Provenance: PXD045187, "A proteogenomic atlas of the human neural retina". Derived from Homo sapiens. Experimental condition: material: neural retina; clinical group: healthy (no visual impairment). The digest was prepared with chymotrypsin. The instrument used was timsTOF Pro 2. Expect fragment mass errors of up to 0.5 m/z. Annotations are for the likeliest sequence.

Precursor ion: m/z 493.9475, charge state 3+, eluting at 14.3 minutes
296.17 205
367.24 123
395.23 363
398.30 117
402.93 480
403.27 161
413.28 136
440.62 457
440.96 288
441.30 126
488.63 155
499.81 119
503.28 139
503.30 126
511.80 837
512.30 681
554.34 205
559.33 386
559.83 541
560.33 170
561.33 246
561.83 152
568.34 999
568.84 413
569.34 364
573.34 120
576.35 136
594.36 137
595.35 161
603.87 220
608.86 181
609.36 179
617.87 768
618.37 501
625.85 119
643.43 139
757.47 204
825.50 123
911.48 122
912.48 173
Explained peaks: y7 = 757.47, b3 +HGT = 296.17, b4 +V = 395.23, b6 +KA = 594.36, b10++ = 511.80, b12++ +LV = 617.87, y4-NH3 = 441.30, b6-H2O = 576.35, b11-H2O++ = 559.33, b12-H2O++ = 608.86, a4 = 367.24, b11++ or y5-H2O = 568.34, y6 or y12++ = 643.43
Best candidate: HGTVKAENGKLVIN
How sure: 0.99
Modifications: none; Elemental formula: C64H110N20O20; Precursor mass error: +0.1 ppm; Matched intensity: 41%; Bonds covered: 6 of 13; Protein: Glyceraldehyde-3-phosphate dehydrogenase (GAPDH, P04406)